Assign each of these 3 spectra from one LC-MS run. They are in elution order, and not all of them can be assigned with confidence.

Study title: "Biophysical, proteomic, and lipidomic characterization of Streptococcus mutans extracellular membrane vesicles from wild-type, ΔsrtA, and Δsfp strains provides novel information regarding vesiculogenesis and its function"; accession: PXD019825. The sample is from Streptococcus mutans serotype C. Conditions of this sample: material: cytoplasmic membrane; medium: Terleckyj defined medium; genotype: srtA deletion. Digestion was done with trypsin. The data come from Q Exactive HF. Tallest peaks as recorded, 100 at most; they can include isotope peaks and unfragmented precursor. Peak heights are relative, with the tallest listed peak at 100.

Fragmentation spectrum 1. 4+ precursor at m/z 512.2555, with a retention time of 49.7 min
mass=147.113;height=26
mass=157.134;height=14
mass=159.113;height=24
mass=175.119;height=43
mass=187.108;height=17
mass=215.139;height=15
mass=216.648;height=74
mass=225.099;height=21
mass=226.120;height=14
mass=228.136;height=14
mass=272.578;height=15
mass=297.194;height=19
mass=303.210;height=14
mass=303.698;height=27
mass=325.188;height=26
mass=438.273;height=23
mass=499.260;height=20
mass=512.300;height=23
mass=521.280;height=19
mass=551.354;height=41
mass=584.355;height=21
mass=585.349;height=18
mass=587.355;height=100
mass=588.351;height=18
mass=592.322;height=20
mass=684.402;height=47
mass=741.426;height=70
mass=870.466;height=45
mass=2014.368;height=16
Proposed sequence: SVNGREPSQEELQAAFQR (0.60)
Labelled peaks: a2 159.11; y1 175.12; b2 187.11; y4 521.28; y5 592.32

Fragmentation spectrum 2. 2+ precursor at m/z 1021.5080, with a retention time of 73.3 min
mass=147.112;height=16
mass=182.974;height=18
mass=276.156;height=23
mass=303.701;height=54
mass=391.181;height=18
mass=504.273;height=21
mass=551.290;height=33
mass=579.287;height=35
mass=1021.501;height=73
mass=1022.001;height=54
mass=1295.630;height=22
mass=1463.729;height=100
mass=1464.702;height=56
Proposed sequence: LQEAHPDIDIYTAALDEK (0.90)
Monoisotopic mass: 2041.0004 Da
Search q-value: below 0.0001
Protein's organism: Streptococcus mutans
Labelled peaks: y1 147.11; y2 276.16; y3 391.18; y4 504.27; b5 579.29; b11 1295.63; y13 1463.73

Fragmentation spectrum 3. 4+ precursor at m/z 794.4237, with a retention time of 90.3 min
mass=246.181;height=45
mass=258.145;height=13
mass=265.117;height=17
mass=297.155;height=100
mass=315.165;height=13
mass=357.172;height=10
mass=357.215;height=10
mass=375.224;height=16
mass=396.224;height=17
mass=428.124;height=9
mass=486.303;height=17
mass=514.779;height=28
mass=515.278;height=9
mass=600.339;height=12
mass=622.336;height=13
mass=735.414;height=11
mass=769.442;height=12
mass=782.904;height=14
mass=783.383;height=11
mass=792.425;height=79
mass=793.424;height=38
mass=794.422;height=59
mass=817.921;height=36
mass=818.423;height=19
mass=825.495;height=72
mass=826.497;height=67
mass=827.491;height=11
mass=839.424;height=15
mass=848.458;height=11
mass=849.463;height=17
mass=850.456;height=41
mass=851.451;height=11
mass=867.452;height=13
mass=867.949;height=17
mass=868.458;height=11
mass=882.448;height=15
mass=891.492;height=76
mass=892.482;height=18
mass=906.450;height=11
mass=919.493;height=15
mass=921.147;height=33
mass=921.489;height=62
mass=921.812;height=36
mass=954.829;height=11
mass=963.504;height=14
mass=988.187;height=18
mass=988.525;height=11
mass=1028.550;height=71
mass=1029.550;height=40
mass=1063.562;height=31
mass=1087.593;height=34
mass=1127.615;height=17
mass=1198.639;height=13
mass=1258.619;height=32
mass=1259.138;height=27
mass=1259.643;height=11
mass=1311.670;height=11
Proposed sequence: NVTVGPYAHLRPNSVLEEAVHVGNFVEVK (0.90)
Monoisotopic mass: 3173.6622 Da
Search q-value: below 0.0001
Protein's organism: Streptococcus mutans
Labelled peaks: y2 246.18; TVG internal 258.15; b3-H2O 297.16; b3 315.17; y3-H2O 357.22; y3 375.22; b4-H2O 396.22; y9^2 514.78; y9^2 iso1 515.28; y7 792.43; y7 iso1 793.42; prec^4 794.42; y8 891.49; y25^3 921.15; y25^3 iso1 921.49; y9 1028.55; y9 iso1 1029.55; y10 1127.62